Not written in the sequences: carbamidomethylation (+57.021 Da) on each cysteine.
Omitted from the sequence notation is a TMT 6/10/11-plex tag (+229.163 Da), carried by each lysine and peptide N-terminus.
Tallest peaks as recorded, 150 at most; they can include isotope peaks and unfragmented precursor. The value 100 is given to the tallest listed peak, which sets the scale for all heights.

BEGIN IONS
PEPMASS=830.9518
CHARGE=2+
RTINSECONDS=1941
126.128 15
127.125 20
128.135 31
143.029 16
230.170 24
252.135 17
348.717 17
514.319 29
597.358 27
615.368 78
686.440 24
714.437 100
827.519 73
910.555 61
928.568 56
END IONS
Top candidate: GNLTVLTAQNQSVS
Conf.: 90%
Competing matches: none
PTMs: only the fixed ones; Formula: C67[13C]4H122N19[15N]O25; Monoisotopic mass: 1659.8995 Da; Error: -6.3 ppm; Matched intensity: 92%; Cleavages seen: 5 of 13; Precursor neutral mass: 1659.889 Da; Termini: one end was not made by the enzyme; Order not shown by the fragments: G1-L3, A8-S14
Ion assignments: 126.128 reporter ion; 127.125 reporter ion; 128.135 reporter ion; 230.170 cleaved tag; 514.319 b3; 597.358 b4-H2O; 615.368 b4; 686.440 a5; 714.437 b5; 827.519 b6; 910.555 b7-H2O; 928.568 b7

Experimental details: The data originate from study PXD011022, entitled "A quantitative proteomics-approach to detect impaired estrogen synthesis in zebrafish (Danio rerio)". The sample analysed here came from Danio rerio. Recorded for this sample: material: liver; time: 21 days exposure. Proteolysis was carried out with trypsin. The instrument was Q Exactive.